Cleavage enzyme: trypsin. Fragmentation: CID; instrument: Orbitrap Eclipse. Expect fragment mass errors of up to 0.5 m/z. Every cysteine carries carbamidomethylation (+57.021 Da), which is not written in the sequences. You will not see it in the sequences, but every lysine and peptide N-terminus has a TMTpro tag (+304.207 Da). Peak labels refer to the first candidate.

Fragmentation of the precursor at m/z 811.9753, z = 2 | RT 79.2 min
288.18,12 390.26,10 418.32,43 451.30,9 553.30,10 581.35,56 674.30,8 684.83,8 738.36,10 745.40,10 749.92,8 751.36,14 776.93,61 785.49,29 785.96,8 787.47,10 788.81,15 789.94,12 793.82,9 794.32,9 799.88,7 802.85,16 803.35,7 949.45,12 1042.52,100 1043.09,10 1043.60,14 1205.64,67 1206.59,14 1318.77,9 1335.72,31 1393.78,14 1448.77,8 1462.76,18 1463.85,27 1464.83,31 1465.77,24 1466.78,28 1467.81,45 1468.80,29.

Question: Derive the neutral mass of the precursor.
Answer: Neutral mass = 2 × (m/z − 1.00728) = 1621.936 Da.

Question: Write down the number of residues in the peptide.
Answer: Length: 12 residues.

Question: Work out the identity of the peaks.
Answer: 288.18 (y2+); 390.26 (a1+); 418.32 (b1+); 553.30 (a2+); 581.35 (b2+); 674.30 (y6+); 787.47 (y7+); 802.85 (p-H2O++); 949.45 (b6+); 1042.52 (y10+); 1205.64 (y11+); 1335.72 (b10+); 1448.77 (b11+)

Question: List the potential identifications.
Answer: LYPGTIGTVELR [99%]

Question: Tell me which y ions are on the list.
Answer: y2, y6, y7, y10 and y11.

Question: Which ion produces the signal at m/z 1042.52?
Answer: The ion observed at m/z 1042.52 is y10+. It represents the last 10 residues (PGTIGTVELR), charge 1+.

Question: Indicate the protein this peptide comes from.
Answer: Hydrolase (KY5_8030, A0A291QN98), residues 32 to 43.

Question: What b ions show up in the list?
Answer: b1, b2, b6, b10 and b11.